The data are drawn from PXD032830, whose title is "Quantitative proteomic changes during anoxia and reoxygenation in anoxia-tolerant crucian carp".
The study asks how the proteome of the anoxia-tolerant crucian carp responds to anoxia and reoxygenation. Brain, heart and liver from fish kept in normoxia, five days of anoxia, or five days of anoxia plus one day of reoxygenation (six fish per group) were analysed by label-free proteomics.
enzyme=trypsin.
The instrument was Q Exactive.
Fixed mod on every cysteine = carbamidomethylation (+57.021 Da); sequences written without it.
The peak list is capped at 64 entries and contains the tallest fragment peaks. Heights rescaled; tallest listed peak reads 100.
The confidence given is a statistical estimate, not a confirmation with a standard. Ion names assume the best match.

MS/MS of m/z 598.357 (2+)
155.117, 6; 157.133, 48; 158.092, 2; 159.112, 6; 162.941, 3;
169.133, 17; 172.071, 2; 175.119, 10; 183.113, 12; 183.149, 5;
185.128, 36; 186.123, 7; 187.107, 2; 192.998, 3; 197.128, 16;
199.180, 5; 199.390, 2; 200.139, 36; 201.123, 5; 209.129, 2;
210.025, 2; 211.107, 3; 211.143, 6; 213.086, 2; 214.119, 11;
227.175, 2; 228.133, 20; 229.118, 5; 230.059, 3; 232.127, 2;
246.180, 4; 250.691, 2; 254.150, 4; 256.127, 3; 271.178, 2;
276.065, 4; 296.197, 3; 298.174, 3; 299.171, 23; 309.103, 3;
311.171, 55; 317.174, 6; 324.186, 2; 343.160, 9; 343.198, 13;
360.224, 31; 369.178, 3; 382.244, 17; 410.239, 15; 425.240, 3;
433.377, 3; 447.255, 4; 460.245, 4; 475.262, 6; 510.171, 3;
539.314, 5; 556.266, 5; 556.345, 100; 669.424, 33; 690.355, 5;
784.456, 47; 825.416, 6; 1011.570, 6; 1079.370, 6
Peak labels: 556.345 y5+; 311.171 int. PVN; 157.133 a2+; 784.456 y7+; 200.139 int. LN-CO; 185.128 b2+; 669.424 y6+; 360.224 y3+; 299.171 b3+; 228.133 int. LN; 169.133 int. PV-CO; 197.128 int. PV; 410.239 int. PVNV; 343.198 y3-NH3+; 214.119 int. VN; 343.160 int. NID; 186.123 int. VN-CO; 211.143 int. LP; 539.314 y5-NH3+; 183.149 int. LP-CO; 229.118 int. ID; 201.123 int. ID-CO; 246.180 y2+; 425.240 int. DLPV; 271.178 a3+
Call: ALNIDLPVNVK
Confidence: secure
Modifications: none; Monoisotopic mass: 1194.6972 Da; Explained intensity: 77%; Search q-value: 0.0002; Order not shown by the fragments: A1-L2, P7-V8, V10-K11